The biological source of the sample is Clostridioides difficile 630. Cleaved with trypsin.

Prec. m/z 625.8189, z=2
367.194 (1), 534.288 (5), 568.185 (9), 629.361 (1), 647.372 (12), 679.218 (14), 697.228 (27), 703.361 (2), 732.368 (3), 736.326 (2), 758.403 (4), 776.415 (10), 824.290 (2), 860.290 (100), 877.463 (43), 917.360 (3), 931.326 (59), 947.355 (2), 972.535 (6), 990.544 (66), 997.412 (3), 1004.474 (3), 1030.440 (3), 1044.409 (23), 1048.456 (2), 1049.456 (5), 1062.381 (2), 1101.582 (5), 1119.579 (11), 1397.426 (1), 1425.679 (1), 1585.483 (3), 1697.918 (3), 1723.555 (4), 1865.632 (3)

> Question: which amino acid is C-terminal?
K, lysine.

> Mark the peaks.
y5 534.288
y6-H2O 629.361
y6 647.372
y7-H2O 758.403
y7 776.415
y8 877.463
y9-H2O 972.535
y9 990.544
y10-H2O 1101.582
y10 1119.579

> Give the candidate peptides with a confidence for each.
MEITEISATQK (prob. 0.99)

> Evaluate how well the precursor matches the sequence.
Error +0.7 ppm vs. calculated m/z 625.8185.

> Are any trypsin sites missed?
None.

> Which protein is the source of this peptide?
Peptidase, M24 family (CD630_22610, Q185D0), residues 336 to 346.